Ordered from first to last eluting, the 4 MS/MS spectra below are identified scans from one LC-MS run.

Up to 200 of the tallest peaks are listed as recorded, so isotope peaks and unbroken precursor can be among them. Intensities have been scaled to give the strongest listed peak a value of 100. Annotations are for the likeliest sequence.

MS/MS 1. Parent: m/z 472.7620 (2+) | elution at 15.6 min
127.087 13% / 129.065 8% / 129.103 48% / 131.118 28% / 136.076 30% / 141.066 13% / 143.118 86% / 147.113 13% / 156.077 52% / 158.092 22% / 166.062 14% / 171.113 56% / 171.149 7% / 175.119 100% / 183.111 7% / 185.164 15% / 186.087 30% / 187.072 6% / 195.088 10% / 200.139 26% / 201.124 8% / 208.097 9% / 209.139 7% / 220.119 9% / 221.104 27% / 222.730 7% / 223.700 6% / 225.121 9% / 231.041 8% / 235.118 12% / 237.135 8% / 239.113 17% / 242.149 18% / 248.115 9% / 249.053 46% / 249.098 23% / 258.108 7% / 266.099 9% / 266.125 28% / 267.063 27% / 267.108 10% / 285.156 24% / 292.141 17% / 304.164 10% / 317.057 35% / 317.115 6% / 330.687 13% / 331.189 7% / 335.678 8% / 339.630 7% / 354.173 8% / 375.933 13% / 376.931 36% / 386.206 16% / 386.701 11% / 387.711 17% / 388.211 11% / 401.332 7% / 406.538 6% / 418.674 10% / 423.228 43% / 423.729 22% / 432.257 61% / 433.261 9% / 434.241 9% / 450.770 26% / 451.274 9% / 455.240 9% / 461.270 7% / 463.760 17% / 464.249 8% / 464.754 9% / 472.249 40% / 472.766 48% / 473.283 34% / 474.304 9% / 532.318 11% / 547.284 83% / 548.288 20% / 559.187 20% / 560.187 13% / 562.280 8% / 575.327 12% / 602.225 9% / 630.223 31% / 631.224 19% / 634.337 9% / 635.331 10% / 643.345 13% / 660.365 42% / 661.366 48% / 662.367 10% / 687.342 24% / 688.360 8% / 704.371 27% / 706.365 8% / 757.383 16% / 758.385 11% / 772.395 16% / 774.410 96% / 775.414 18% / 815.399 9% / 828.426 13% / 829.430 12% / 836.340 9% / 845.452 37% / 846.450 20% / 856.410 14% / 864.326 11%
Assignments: 175.119 y1 +R | 304.164 y2 +E | 432.257 y3 +K | 547.284 y4 +D | 660.365 y5 +I | 330.687 y5++ | 774.410 y6 +N | 387.711 y6++ | 845.452 y7 +A | 423.228 y7++ | 171.113 b2 +VA | 285.156 b3 +N | 158.092 y1-NH3 | 643.345 y5-NH3 | 757.383 y6-NH3 | 828.426 y7-NH3 | 143.118 a2 | 463.760 p-H2O++ | 464.249 p-NH3++ | 331.189 y5++ isotope | 388.211 y6++ isotope | 423.729 y7++ isotope | 433.261 y3 isotope | 464.754 p-NH3++ isotope | 548.288 y4 isotope | 758.385 y6-NH3 isotope | 775.414 y6 isotope | 829.430 y7-NH3 isotope | 846.450 y7 isotope
Shortlist:
1. VANIDKER (0.99)
Molecular formula: C39H69N13O14
Bond coverage: 7 of 7
Protein match: Polyadenylate binding protein (PTSG_00943, F2TXY3)
Position in protein: 678-685
Residues the ladder does not order: none

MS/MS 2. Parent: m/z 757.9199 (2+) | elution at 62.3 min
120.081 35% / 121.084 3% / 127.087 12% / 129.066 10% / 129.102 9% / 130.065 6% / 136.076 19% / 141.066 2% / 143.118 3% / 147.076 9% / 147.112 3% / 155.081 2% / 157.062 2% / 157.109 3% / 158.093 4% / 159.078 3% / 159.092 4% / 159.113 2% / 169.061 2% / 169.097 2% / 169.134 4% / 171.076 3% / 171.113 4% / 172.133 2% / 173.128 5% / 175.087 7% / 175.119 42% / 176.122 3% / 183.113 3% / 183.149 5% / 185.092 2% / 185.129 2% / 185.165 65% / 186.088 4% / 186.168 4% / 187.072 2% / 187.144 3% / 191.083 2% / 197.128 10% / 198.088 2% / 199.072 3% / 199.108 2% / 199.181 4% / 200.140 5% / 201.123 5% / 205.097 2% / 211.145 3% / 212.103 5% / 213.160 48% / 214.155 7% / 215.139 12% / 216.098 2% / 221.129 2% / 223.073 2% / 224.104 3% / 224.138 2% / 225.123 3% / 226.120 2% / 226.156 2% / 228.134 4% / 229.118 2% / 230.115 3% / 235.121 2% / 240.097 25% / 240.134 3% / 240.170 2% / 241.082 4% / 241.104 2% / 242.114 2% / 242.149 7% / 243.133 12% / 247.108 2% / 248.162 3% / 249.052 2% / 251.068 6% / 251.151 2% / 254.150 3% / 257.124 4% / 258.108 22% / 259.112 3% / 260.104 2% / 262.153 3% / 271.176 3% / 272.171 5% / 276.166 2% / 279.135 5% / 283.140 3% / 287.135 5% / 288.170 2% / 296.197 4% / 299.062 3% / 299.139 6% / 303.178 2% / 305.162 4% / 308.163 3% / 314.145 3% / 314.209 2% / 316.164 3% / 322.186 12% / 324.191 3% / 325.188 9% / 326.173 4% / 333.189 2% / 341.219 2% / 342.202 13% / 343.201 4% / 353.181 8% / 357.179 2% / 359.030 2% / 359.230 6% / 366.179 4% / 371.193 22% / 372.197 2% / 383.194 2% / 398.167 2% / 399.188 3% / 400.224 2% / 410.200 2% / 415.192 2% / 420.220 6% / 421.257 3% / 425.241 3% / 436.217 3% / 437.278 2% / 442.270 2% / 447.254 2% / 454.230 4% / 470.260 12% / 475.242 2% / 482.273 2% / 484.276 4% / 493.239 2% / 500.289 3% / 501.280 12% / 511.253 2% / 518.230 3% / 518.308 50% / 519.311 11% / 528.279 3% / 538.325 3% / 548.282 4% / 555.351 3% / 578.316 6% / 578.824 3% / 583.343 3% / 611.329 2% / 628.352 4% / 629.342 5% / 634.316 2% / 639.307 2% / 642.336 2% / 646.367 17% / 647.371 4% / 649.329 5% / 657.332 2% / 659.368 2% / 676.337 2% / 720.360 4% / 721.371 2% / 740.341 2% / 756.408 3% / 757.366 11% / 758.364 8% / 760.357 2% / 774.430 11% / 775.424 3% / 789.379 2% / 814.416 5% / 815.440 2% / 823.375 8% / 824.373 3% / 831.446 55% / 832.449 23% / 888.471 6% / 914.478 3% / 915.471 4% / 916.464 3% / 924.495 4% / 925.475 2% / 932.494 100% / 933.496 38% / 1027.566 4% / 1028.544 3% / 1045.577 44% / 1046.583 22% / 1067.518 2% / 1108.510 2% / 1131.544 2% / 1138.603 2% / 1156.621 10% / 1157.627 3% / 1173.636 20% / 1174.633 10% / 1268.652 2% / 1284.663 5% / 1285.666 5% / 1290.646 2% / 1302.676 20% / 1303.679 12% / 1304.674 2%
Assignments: 175.119 y1 +R | 322.186 y2 +F | 421.257 y3 +V | 518.308 y4 +P | 646.367 y5 +Q | 774.430 y6 +Q | 831.446 y7 +G | 932.494 y8 +T | 1045.577 y9 +L | 1173.636 y10 +Q | 1302.676 y11 +E | 213.160 b2 +VL | 342.202 b3 +E | 470.260 b4 +Q | 583.343 b5 +L | 157.109 y1-H2O | 158.093 y1-NH3 | 305.162 y2-NH3 | 501.280 y4-NH3 | 629.342 y5-NH3 | 814.416 y7-NH3 | 914.478 y8-H2O | 915.471 y8-NH3 | 1027.566 y9-H2O | 1028.544 y9-NH3 | 578.316 y10-H2O++ | 1284.663 y11-H2O | 324.191 b3-H2O | 185.165 a2 | 314.209 a3 | 555.351 a5 | 141.066 internal TG-H2O | 159.078 internal TG | 169.134 internal PV-CO | 186.088 internal GQ | 187.144 internal LT-CO | 197.128 internal PV | 214.155 internal QL-CO | 215.139 internal LT | 225.123 internal LE-H2O | 226.120 internal QP | 230.115 internal EQ-CO | 240.097 internal EQ-H2O | 242.149 internal QL | 243.133 internal LE | 257.124 internal QQ | 258.108 internal EQ | 287.135 internal TGQ | 314.145 internal GQQ | 325.188 internal QPV | 353.181 internal LEQ-H2O | 371.193 internal LEQ | 415.192 internal TGQQ | 484.276 internal LEQL | 120.081 immonium F | 121.084 immonium F isotope | 176.122 y1 isotope | 186.168 a2 isotope | 259.112 internal EQ isotope | 343.201 b3 isotope | 372.197 internal LEQ isotope | 519.311 y4 isotope | 647.371 y5 isotope | 832.449 y7 isotope | 933.496 y8 isotope | 1046.583 y9 isotope | 1174.633 y10 isotope | 1285.666 y11-H2O isotope | 1303.679 y11 isotope | 1304.674 y11 2nd isotope
Shortlist:
1. VLEQLTGQQPVFR (0.99)
Molecular formula: C68H111N19O20
Bond coverage: 11 of 12
Protein match: 60S ribosomal protein L11 (PTSG_03438, F2U572)
Position in protein: 34-46
Residues the ladder does not order: V1-L2

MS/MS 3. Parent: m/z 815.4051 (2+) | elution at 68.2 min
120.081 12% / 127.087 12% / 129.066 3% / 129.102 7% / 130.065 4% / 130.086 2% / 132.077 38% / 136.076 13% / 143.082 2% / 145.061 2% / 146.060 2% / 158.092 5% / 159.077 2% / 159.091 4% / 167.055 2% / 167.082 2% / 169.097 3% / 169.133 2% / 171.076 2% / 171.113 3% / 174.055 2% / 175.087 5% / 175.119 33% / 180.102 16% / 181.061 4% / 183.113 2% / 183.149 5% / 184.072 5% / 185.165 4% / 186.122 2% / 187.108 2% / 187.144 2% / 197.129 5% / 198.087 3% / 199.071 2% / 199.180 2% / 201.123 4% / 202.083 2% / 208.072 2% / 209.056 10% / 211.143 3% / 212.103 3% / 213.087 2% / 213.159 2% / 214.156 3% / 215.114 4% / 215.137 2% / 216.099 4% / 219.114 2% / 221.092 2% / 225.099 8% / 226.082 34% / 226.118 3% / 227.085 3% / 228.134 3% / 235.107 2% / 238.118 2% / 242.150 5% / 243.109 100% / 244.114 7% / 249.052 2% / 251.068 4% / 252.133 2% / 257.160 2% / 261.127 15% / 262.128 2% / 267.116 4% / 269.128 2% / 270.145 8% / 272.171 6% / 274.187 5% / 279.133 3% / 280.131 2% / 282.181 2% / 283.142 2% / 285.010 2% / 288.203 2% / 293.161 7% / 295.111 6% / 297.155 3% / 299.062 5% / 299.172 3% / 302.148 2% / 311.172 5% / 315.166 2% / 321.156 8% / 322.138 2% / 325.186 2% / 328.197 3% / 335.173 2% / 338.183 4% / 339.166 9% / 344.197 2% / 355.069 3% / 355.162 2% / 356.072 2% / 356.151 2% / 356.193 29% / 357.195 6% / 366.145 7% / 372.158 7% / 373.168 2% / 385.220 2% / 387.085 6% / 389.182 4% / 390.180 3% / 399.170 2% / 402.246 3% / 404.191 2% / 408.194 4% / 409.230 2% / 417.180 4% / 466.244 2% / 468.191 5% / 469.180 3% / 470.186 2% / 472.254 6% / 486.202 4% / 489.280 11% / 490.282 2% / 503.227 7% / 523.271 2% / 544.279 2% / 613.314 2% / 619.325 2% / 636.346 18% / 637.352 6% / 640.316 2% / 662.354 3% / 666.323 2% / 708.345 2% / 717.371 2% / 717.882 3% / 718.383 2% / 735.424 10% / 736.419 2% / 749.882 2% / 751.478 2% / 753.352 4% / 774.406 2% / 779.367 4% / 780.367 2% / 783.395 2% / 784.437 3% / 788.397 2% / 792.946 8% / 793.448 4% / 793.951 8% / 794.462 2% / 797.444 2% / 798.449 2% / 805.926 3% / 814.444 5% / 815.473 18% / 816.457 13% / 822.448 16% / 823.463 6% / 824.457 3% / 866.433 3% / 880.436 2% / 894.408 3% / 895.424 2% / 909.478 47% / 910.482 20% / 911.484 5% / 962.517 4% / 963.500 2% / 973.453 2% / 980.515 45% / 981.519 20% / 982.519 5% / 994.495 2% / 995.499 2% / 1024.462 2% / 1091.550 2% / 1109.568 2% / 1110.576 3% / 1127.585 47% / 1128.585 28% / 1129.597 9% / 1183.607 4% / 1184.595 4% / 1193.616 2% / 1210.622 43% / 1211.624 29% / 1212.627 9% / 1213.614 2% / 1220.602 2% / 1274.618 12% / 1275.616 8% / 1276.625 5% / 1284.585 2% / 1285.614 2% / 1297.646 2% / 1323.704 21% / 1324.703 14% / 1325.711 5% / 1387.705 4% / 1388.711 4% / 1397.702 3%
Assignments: 175.119 y1 +R | 274.187 y2 +V | 402.246 y3 +Q | 489.280 y4 +S | 636.346 y5 +F | 822.448 y7 +SV | 909.478 y8 +S | 980.515 y9 +A | 1127.585 y10 +F | 1274.618 y11 +M(+15.99) | 1387.705 y12 +I | 243.109 b2 +NQ | 356.193 b3 +I | 503.227 b4 +M(+15.99) | 158.092 y1-NH3 | 257.160 y2-NH3 | 385.220 y3-NH3 | 472.254 y4-NH3 | 619.325 y5-NH3 | 1109.568 y10-H2O | 1210.622 y11-CH4SO | 1323.704 y12-CH4SO | 225.099 b2-H2O | 226.082 b2-NH3 | 338.183 b3-H2O | 339.166 b3-NH3 | 486.202 b4-NH3 | 215.114 a2 | 328.197 a3 | 159.077 internal AS | 169.097 internal SV-H2O | 187.108 internal SV | 198.087 internal SQ-H2O | 214.156 internal QI-CO | 216.099 internal SQ | 219.114 internal FA | 228.134 internal QV | 235.107 internal FS | 242.150 internal QI | 261.127 internal IM(+15.99) | 267.116 internal M(+15.99)F-CO | 295.111 internal M(+15.99)F | 297.155 internal SQV-H2O | 315.166 internal SQV | 366.145 internal M(+15.99)FA | 389.182 internal QIM(+15.99) | 408.194 internal IM(+15.99)F | 120.081 immonium F | 227.085 b2-NH3 isotope | 244.114 b2 isotope | 262.128 internal IM(+15.99) isotope | 357.195 b3 isotope | 490.282 y4 isotope | 637.352 y5 isotope | 910.482 y8 isotope | 911.484 y8 2nd isotope | 981.519 y9 isotope | 982.519 y9 2nd isotope | 1110.576 y10-H2O isotope | 1128.585 y10 isotope | 1129.597 y10 2nd isotope | 1211.624 y11-CH4SO isotope | 1212.627 y11-CH4SO 2nd isotope | 1275.616 y11 isotope | 1276.625 y11 2nd isotope | 1324.703 y12-CH4SO isotope | 1325.711 y12-CH4SO 2nd isotope | 1388.711 y12 isotope
Shortlist:
1. NQIM(+15.99)FASSVFSQVR (0.99)
Molecular formula: C71H112N20O22S
Bond coverage: 11 of 13
Protein match: Cilia- and flagella-associated protein 52 (PTSG_08270, F2UIH6)
Position in protein: 486-499
Residues the ladder does not order: N1-Q2, S8-V9

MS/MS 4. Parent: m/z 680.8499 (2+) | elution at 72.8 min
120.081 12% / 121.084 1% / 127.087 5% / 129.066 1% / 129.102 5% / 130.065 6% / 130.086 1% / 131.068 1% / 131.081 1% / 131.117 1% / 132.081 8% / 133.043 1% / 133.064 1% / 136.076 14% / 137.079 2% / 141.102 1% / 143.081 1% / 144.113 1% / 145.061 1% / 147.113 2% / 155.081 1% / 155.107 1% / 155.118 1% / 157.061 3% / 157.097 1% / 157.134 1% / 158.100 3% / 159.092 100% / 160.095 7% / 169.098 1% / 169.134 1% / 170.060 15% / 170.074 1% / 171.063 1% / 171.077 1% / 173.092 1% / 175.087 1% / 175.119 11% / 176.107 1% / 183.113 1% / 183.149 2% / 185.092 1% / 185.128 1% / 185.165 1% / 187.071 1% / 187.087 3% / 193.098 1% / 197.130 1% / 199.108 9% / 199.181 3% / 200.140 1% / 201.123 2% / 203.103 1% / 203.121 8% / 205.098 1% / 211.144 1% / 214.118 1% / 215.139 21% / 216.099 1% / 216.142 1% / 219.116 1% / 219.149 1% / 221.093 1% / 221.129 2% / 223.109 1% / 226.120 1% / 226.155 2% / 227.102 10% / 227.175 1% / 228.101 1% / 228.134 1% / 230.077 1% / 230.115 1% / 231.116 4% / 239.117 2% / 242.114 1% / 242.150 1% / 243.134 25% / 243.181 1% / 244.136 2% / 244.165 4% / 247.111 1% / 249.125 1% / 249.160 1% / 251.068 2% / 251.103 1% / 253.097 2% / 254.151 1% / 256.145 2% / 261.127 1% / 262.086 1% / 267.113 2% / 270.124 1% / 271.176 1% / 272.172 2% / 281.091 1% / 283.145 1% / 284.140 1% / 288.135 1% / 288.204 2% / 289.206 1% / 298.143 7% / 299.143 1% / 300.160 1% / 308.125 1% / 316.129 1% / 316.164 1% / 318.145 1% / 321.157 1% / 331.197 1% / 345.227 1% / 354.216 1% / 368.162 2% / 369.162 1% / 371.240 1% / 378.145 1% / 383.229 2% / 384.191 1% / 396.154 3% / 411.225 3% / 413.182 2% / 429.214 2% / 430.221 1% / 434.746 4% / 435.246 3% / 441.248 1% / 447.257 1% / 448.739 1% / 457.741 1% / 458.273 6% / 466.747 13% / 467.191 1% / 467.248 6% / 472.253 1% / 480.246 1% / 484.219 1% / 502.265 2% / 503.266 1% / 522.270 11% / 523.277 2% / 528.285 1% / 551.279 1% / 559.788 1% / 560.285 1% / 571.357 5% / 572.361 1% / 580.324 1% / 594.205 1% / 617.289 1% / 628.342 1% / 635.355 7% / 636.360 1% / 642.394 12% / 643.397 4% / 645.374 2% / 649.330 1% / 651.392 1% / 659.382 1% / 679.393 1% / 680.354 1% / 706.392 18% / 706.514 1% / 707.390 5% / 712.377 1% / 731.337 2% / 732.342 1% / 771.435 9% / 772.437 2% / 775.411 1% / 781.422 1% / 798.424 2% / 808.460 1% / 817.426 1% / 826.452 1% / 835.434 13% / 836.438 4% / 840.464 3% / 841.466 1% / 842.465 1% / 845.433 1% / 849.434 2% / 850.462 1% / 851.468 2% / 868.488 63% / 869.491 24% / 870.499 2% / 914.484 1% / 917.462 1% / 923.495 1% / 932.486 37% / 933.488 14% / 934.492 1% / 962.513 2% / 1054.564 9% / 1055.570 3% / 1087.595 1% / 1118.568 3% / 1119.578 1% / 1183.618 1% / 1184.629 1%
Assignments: 175.119 y1 +R | 288.204 y2 +L | 522.270 y4 +SM(+15.99) | 635.355 y5 +I | 706.392 y6 +A | 835.434 y7 +E | 932.486 y8 +P | 466.747 y8++ | 1118.568 y9 +W | 559.788 y9++ | 243.134 b2 +IE | 429.214 b3 +W | 271.176 y2-NH3 | 371.240 y3-CH4SO | 458.273 y4-CH4SO | 571.357 y5-CH4SO | 642.394 y6-CH4SO | 771.435 y7-CH4SO | 817.426 y7-H2O | 868.488 y8-CH4SO | 914.484 y8-H2O | 434.746 y8-CH4SO++ | 457.741 y8-H2O++ | 1054.564 y9-CH4SO | 551.279 y9-NH3++ | 1183.618 y10-CH4SO | 215.139 a2 | 157.134 internal AI-CO | 183.113 internal IS-H2O | 185.128 internal AI | 199.108 internal PE-CO | 201.123 internal IS | 227.102 internal PE | 256.145 internal WP-CO | 261.127 internal M(+15.99)L | 284.140 internal WP | 288.135 internal EW-CO | 316.129 internal EW | 411.225 internal PEAI | 413.182 internal EWP | 484.219 internal WPEA | 159.092 immonium W | 160.095 immonium W isotope | 216.142 a2 isotope | 244.136 b2 isotope | 430.221 b3 isotope | 435.246 y8-CH4SO++ isotope | 467.248 y8++ isotope | 523.277 y4 isotope | 560.285 y9++ isotope | 572.361 y5-CH4SO isotope | 636.360 y5 isotope | 643.397 y6-CH4SO isotope | 707.390 y6 isotope | 772.437 y7-CH4SO isotope | 836.438 y7 isotope | 869.491 y8-CH4SO isotope | 870.499 y8-CH4SO 2nd isotope | 933.488 y8 isotope | 934.492 y8 2nd isotope | 1055.570 y9-CH4SO isotope | 1119.578 y9 isotope | 1184.629 y10-CH4SO isotope
Shortlist:
1. IEWPEAISM(+15.99)LR (0.99)
Molecular formula: C61H97N15O18S
Bond coverage: 8 of 10
Protein match: aspartate--tRNA ligase (PTSG_04498, F2U8R0)
Position in protein: 380-390
Residues the ladder does not order: I1-E2, S8-M9

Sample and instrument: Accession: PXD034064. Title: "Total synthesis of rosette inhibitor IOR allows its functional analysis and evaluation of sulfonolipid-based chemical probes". Digestion enzyme: trypsin.